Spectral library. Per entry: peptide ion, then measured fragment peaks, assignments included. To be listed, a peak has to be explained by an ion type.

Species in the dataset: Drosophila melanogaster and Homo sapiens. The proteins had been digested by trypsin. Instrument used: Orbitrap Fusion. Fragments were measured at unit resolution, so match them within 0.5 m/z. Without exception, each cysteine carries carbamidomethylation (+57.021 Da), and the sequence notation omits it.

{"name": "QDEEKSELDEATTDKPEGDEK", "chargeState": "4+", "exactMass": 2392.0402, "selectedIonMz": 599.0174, "peaks": [[129.1, 70, "y1-H2O"], [147.1, 32, "y1"], [226.1, 14, "b2-H2O"], [227.1, 19, "b2-NH3"], [244.1, 17, "b2"], [258.1, 30, "y2-H2O"], [276.1, 23, "y2"], [480.4, 28, "b8 2+"], [502.3, 19, "b4"], [577.4, 16, "y5"], [593.3, 100, "b10-H2O 2+"], [594.7, 64, "precursor-H2O 4+"], [660.3, 17, "y12 2+"], [674.3, 45, "y6"], [675.2, 20, "y6 isotope"]]}
Est. probability: 0.99

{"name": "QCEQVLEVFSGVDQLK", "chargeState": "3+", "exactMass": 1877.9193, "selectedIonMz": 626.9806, "peaks": [[120.1, 100, "imm F"], [129.0, 50, "y1-H2O"], [147.1, 19, "y1"], [243.1, 13, "y2-NH3"], [418.0, 18, "b3"], [444.4, 33, "b7 2+"], [503.2, 33, "y4"], [546.1, 26, "b4"], [602.2, 13, "y5"], [645.2, 62, "b5"], [646.1, 19, "b5 isotope"], [659.3, 60, "y6"], [660.3, 16, "y6 isotope"], [731.2, 21, "y13 2+"], [746.3, 85, "y7"], [747.3, 37, "y7 isotope"], [758.3, 20, "b6"], [887.3, 45, "b7"], [888.3, 23, "b7 isotope"], [893.4, 63, "y8"], [894.4, 25, "y8 isotope"], [1121.4, 14, "y10"]]}
Est. probability: 0.98

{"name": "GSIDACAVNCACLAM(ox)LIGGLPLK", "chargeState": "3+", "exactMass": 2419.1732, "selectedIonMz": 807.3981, "peaks": [[129.0, 25, "y1-H2O"], [147.1, 32, "y1"], [357.2, 100, "y3"], [358.3, 26, "y3 isotope"], [426.1, 27, "b5-H2O"], [470.2, 17, "y4"], [584.3, 96, "y6"], [585.2, 27, "y6 isotope"], [651.6, 18, "y12 2+"], [697.3, 49, "y7"], [698.4, 25, "y7 isotope"], [774.3, 17, "b8"], [810.5, 25, "y8"], [957.4, 24, "y9"], [1028.5, 40, "y10"], [1029.6, 19, "y10 isotope"], [1137.4, 17, "b22 2+"], [1141.6, 22, "y11"]]}
Est. probability: 0.99